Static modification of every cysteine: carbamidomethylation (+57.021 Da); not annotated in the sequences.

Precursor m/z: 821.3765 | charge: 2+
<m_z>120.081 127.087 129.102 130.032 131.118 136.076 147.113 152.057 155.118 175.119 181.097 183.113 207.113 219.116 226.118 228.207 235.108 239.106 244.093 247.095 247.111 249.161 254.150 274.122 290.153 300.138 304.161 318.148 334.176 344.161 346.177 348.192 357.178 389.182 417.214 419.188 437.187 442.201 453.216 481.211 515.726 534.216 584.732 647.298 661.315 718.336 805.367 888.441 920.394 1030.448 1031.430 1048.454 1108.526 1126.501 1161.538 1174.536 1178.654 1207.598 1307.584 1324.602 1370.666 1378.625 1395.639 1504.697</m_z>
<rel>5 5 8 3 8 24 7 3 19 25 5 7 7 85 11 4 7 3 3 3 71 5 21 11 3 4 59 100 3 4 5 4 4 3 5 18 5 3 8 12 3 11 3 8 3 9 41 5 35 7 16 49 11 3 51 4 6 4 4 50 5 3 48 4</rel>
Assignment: M(ox)VAYLQDSALDDER
Assignment confidence: 99%
Chemical formula: C68H108N18O27S
Bonds covered: 12 of 13
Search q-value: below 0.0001
Taxon: Homo sapiens
Identified fragments: y1 = 175.119, y2 = 304.161, y3 = 419.188, y4 = 534.216, y5 = 647.298, y6 = 718.336, y7 = 805.367, y8 = 920.394, y9 = 1048.454, y10 = 1161.538, y11 = 1324.602, y12 = 1395.639, b2 = 247.111, b3 = 318.148, b4 = 481.211, b10 = 1108.526, y9-H2O = 1030.448, y9-NH3 = 1031.430, y9-H2O^2 = 515.726, y11-NH3 = 1307.584, b2-CH4SO = 183.113, b3-CH4SO = 254.150, b3-H2O = 300.138, b4-CH4SO = 417.214, a2 = 219.116, a3 = 290.153, a4 = 453.216, internal AY-CO = 207.113, internal AY = 235.108, internal QD = 244.093, internal VAY = 334.176, internal AYL = 348.192, internal LQD = 357.178, Imm-Y = 136.076

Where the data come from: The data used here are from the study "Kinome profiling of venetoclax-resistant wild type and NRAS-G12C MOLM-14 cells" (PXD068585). The biological source of the sample is Homo sapiens. Experimental condition: strain: MOLM-14; material: cells; genotype: NRAS G12C; extract: multiplexed kinase inhibitor bead enrichment. Proteolysis was carried out with trypsin. MS/MS on Q Exactive HF, fragmentation by HCD.